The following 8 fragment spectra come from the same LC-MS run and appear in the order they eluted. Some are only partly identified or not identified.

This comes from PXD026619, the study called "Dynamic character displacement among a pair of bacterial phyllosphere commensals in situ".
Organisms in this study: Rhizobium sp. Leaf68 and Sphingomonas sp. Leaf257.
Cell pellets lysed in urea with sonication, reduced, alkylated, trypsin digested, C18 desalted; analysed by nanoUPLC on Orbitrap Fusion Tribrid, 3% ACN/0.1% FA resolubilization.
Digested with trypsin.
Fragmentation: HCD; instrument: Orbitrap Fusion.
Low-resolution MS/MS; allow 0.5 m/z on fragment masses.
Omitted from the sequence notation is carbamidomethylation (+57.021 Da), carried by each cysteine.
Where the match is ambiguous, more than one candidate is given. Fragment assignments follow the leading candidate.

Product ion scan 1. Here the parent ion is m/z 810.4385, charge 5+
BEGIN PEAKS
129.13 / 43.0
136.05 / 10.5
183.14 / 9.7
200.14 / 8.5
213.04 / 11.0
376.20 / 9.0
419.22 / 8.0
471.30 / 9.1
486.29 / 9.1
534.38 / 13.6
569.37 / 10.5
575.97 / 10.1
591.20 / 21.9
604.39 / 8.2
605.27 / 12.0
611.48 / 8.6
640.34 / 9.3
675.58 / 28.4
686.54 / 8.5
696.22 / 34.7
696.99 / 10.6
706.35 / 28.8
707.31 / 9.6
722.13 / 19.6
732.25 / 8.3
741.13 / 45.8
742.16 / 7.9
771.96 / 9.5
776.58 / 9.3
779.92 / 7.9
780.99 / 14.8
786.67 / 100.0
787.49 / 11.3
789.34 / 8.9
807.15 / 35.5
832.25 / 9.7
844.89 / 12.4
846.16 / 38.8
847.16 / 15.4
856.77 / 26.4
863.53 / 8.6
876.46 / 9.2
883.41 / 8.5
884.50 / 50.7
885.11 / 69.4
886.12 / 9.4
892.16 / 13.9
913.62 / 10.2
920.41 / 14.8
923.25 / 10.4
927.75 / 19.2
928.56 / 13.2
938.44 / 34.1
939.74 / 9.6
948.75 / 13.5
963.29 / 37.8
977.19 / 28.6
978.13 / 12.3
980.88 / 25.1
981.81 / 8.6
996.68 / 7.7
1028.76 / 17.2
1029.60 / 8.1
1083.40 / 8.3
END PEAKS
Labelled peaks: 183.14 is b2-NH3, 200.14 is b2, 486.29 is y5-NH3, 604.39 is y6, 675.58 is b13++, 722.13 is y14++, 732.25 is y7, 741.13 is b14++, 779.92 is y15++, 786.67 is y22+++, 789.34 is b15++, 846.16 is b16++, 856.77 is y24+++, 876.46 is y9, 884.50 is y17++, 923.25 is b18++, 938.44 is b9, 948.75 is y18++, 996.68 is b19++, 1028.76 is y19++
Peptide: KAVADLIARPQN[Deamidated]AMPLPGFCKPLDRPITVGSQTLGTGR picked at isotope +1 - 70%; else KAVADLIARPQ[Deamidated]NAMPLPGFCKPLDRPITVGSQTLGTGR picked at isotope +1 - 20%

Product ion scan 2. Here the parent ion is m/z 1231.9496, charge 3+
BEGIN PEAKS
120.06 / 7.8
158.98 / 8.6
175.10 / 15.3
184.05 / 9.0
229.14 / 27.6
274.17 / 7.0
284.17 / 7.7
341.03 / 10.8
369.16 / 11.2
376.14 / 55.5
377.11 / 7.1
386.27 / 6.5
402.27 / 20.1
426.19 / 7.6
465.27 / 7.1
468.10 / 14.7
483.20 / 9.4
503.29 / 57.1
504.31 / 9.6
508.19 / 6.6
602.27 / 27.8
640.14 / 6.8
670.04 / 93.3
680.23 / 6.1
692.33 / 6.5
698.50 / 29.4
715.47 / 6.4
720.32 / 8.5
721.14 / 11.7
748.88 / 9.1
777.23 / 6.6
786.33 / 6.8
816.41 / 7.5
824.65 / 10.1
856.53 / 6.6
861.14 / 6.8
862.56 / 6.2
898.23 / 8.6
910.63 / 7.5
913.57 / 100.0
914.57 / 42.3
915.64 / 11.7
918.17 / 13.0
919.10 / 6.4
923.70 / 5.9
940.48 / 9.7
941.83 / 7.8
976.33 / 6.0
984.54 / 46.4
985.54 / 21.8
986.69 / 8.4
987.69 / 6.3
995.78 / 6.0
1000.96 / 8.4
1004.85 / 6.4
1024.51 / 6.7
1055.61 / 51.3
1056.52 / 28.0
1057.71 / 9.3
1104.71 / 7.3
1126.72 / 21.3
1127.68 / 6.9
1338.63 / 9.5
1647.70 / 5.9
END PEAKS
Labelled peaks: 120.06 is imm. F, 175.10 is y1, 229.14 is b2, 274.17 is y2, 376.14 is b3, 377.11 is b3 iso1, 402.27 is y4, 503.29 is y5, 504.31 is y5 iso1, 602.27 is y6, 670.04 is y14++, 698.50 is y15++ or y7-NH3, 715.47 is y7, 720.32 is b7-H2O, 748.88 is y16++, 816.41 is y8, 824.65 is b15++, 856.53 is y19++, 898.23 is b16++, 913.57 is y9, 914.57 is y9 iso1, 984.54 is y10, 985.54 is y10 iso1, 1024.51 is y22++, 1055.61 is y11, 1056.52 is y11 iso1, 1104.71 is b10, 1126.72 is y12, 1127.68 is y12 iso1, 1338.63 is y14, 1647.70 is b15
Peptide: NNFFGSAPLRNDTNVFTSTGGTGPN[Deamidated]AAAPTLVTGAVR - 90%
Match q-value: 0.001; Stretches of unproven order: F4-R10, N11-V15, T17-S18, T19-G21, T22-G23, P24-N25, G34-A35

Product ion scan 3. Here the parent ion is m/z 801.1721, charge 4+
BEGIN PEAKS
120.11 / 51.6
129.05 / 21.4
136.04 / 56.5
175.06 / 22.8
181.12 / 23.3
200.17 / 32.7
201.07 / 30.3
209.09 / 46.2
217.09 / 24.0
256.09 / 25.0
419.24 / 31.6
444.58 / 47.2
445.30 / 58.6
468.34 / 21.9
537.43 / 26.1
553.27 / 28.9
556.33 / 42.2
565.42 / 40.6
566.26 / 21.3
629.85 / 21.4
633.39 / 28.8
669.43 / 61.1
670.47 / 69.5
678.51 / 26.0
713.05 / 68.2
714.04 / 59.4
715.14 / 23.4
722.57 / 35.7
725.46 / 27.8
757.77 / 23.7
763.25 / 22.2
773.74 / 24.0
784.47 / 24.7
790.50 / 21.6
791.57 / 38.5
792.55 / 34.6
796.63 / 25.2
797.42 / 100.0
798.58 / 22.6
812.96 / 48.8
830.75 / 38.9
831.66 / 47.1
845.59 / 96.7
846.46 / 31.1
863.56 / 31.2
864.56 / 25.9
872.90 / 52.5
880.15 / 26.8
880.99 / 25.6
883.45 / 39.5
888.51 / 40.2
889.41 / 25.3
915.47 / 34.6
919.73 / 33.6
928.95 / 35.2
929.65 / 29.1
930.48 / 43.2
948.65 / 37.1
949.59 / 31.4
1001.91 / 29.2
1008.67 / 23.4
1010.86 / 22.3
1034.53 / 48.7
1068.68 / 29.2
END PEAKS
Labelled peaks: 120.11 is imm. F, 175.06 is y1, 181.12 is a2, 209.09 is b2, 419.24 is b8++, 556.33 is b5, 669.43 is b6, 722.57 is b14++, 763.25 is b15-H2O++, 790.50 is y7, 812.96 is y22+++, 830.75 is y14++, 880.15 is y15++, 919.73 is y8, 948.65 is y16++
Peptide: HAEFAIPALDAGIHVLCEKPLEVSSE[Methyl]KAR - 55%; else HAEFAIPALDAGIHVLCEKPLEVSSEK[Methyl]AR - 20%; else HAEFAIPALDAGIHVLCEKPLE[Methyl]VSSEKAR - 10%
These differ only in where the modification sits.

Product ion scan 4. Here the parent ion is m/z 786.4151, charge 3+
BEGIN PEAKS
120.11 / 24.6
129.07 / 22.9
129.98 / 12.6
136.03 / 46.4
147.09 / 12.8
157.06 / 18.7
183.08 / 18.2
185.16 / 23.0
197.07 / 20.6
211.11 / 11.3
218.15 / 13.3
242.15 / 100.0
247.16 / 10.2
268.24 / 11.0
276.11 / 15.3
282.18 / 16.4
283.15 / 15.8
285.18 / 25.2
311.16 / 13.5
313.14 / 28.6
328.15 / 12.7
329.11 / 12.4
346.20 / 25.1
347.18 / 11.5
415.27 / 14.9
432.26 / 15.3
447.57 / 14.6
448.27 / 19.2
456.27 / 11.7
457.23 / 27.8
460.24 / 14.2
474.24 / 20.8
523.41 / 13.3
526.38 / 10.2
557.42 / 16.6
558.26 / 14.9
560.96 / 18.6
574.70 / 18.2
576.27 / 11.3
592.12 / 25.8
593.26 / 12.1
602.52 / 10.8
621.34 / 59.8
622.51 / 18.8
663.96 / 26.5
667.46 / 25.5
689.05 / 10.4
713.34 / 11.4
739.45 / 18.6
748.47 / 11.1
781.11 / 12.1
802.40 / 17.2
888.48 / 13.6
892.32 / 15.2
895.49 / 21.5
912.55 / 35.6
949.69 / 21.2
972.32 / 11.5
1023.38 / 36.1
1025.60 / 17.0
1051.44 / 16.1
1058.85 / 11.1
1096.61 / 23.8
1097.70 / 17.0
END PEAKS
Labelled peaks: 120.11 is imm. F, 129.07 is b2, 136.03 is imm. Y, 147.09 is y1, 218.15 is y2, 242.15 is b3, 285.18 is a4, 311.16 is y5++, 313.14 is b4, 328.15 is y3-H2O, 346.20 is y3, 432.26 is a5, 456.27 is y4-H2O, 457.23 is y4-NH3 or y7++, 460.24 is b5, 474.24 is y4, 526.38 is b10++, 574.70 is b11++, 621.34 is y5, 622.51 is y5 iso1, 888.48 is b9, 892.32 is y15++, 912.55 is y7, 949.69 is y16++, 1023.38 is y17++, 1025.60 is y8, 1051.44 is b10, 1058.85 is y18++, 1096.61 is y9, 1097.70 is y9 iso1
Peptide: GALAFN[Deamidated]GKQYPIALQYFQQAK - 95%
Stretches of unproven order: G1-A2, G7-Q9, Q15-Y16

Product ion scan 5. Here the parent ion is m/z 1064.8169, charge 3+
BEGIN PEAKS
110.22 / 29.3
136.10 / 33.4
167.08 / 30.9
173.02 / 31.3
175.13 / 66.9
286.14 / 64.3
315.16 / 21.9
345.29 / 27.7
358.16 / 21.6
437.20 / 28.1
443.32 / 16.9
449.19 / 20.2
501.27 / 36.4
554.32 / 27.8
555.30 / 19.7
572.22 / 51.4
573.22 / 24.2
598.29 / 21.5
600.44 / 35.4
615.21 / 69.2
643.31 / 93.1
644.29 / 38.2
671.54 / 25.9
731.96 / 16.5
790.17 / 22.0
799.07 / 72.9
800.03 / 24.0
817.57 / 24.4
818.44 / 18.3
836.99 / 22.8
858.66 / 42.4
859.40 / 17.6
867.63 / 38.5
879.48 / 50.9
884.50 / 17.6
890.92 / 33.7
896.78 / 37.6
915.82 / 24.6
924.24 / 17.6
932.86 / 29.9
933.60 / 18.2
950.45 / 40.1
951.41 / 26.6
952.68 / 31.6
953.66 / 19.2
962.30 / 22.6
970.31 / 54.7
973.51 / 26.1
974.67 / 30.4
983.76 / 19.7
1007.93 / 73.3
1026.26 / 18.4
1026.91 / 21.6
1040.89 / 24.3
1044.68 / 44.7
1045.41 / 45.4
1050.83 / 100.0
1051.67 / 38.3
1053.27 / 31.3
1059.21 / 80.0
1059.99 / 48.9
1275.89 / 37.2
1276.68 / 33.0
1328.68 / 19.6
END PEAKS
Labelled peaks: 110.22 is imm. H, 136.10 is imm. Y, 173.02 is b1, 175.13 is y1, 286.14 is b2, 437.20 is y3, 449.19 is b3, 643.31 is b5, 644.29 is b5 iso1, 799.07 is y15++ or b14++, 859.40 is a7, 867.63 is b15++, 879.48 is y8, 896.78 is y25+++, 924.24 is y17++ or b16-H2O++, 932.86 is b16++, 950.45 is y9, 951.41 is y9 iso1, 952.68 is y18++, 983.76 is b17++, 1026.26 is y19++, 1040.89 is b19++, 1059.21 is parent-H2O+++, 1275.89 is y24++, 1328.68 is y13
Peptide: [Carbamyl]-ELYGHPM[Oxidation]AALFGYSHMTGGYAGGQAEYVR - 85%; else [Carbamyl]-ELYGHPMAALFGYSHM[Oxidation]TGGYAGGQAEYVR - 5%
These differ only in where the modification sits.
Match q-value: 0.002; Stretches of unproven order: P6-L10, G12-H15, G22-E26, Y27-V28

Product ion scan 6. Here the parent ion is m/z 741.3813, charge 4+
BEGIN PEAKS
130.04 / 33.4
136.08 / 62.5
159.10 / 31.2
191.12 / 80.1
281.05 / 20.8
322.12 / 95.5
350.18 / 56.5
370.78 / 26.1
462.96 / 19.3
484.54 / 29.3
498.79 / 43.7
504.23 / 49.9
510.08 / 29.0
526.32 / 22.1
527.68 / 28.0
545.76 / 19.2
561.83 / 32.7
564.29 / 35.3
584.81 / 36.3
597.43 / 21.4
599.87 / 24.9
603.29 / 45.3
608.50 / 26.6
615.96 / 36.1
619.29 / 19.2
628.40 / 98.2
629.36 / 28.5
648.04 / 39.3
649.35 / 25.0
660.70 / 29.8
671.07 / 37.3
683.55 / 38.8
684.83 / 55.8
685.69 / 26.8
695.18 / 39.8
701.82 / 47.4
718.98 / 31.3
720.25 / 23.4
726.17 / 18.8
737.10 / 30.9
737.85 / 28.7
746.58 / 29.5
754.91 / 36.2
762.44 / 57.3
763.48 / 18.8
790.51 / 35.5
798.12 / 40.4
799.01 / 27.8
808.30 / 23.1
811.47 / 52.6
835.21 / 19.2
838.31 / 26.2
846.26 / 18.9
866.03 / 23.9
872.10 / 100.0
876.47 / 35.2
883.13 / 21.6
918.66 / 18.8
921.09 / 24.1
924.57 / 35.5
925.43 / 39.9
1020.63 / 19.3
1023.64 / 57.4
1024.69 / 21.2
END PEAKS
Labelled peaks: none made
Peptide: no peptide assigned

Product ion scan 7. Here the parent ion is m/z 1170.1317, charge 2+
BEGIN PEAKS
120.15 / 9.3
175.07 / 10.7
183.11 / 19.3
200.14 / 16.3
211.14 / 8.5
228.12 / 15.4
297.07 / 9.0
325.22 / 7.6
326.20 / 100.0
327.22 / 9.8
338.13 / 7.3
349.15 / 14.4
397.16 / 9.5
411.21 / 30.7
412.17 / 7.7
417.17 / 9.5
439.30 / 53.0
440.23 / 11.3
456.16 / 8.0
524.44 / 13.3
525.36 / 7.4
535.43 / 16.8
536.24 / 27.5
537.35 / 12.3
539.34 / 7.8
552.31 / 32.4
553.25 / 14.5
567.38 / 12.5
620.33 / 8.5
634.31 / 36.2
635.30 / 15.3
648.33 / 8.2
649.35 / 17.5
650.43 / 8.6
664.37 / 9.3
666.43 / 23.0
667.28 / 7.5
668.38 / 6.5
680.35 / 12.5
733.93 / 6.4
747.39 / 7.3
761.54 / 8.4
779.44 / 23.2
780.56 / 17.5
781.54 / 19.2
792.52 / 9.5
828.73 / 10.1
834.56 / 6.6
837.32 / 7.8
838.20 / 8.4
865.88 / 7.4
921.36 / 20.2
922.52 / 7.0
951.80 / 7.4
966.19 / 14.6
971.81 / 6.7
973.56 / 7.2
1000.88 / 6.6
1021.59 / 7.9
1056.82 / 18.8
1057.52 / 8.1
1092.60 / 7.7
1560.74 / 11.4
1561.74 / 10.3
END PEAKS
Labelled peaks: 175.07 is y1, 200.14 is a2, 211.14 is b2-NH3, 228.12 is b2, 297.07 is a3, 325.22 is b3, 338.13 is y2, 536.24 is b5-NH3, 553.25 is b5, 634.31 is y5, 635.30 is y5 iso1, 648.33 is b6-H2O, 649.35 is b6-NH3, 650.43 is b6-NH3 iso1, 666.43 is b6, 667.28 is b6 iso1, 747.39 is y6, 761.54 is b7-H2O, 779.44 is b7, 834.56 is y7, 837.32 is y16++, 921.36 is y8, 922.52 is y8 iso1, 951.80 is y18++, 1056.82 is y20++, 1092.60 is b10, 1560.74 is y15, 1561.74 is y15 iso1
Peptide: QVPIDILPTN[Deamidated]GVAVSSLPAQYR - 45%

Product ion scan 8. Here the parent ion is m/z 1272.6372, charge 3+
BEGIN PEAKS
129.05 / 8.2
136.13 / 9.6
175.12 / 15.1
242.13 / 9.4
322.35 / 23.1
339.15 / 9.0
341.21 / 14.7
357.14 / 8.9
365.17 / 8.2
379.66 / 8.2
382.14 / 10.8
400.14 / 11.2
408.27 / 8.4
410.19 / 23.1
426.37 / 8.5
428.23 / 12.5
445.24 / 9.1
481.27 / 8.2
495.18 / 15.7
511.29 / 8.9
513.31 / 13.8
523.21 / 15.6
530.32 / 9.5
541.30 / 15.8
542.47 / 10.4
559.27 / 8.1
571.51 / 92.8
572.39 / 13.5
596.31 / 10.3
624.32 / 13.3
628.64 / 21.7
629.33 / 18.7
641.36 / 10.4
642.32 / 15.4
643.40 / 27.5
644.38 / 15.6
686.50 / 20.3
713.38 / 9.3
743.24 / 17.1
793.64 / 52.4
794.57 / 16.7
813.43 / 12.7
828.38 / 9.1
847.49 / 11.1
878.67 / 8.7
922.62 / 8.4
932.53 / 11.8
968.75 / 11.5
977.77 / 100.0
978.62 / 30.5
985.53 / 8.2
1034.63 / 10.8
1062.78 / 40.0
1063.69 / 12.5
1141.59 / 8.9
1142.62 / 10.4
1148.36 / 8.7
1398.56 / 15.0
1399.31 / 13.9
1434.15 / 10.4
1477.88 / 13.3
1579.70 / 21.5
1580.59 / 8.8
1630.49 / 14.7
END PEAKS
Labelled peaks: none made
Peptide: no reliable match